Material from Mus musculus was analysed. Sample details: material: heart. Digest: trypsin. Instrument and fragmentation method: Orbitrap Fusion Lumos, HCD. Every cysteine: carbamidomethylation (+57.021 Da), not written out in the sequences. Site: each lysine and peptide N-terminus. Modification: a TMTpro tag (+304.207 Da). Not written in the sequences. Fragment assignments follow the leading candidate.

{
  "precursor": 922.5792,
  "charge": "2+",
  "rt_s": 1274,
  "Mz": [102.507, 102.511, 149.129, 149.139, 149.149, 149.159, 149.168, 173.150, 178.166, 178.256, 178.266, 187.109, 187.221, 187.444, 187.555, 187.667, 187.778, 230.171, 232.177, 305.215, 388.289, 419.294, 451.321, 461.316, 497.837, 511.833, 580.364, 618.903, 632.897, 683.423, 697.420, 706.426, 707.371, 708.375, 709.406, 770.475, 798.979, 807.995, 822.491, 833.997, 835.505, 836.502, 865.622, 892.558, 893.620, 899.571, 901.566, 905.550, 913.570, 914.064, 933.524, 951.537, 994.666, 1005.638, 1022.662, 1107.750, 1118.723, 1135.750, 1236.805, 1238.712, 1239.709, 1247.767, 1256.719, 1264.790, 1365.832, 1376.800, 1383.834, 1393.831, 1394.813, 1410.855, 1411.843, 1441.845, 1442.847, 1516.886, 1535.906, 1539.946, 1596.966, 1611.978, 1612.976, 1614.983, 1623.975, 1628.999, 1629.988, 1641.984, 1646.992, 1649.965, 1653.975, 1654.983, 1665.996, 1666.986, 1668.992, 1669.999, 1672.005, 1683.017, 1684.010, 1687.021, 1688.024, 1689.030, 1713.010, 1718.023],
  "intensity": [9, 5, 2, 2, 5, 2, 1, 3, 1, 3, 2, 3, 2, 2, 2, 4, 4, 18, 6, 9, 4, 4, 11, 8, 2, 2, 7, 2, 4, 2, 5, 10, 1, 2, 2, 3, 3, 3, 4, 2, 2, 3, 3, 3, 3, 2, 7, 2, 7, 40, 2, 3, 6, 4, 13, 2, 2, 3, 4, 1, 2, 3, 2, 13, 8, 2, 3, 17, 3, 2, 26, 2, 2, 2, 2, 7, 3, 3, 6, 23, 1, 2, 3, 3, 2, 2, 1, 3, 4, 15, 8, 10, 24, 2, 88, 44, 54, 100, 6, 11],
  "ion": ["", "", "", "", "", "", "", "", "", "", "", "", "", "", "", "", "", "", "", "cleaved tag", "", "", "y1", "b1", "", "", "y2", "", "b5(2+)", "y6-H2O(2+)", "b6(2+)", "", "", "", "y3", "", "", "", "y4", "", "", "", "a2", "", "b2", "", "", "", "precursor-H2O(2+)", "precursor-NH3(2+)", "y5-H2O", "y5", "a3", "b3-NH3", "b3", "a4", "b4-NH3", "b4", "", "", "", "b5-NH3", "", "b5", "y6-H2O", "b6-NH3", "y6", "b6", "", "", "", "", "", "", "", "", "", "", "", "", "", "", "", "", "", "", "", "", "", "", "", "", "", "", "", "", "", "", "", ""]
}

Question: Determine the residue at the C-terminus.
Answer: Lysine, i.e. K.

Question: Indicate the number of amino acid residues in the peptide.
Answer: Residue count: 7.

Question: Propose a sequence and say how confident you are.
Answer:
1. RKELEEK, 99%

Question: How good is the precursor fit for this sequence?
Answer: Theoretical m/z = 922.5747, thus error = +4.9 ppm.

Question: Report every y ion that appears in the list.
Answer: y1, y2, y3, y4, y5 and y6.

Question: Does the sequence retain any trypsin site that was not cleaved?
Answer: 2 (after R1 and K2).

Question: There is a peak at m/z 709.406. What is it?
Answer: Ion y3 is the peak at m/z 709.406: the last 3 residues (EEK), charge 1+.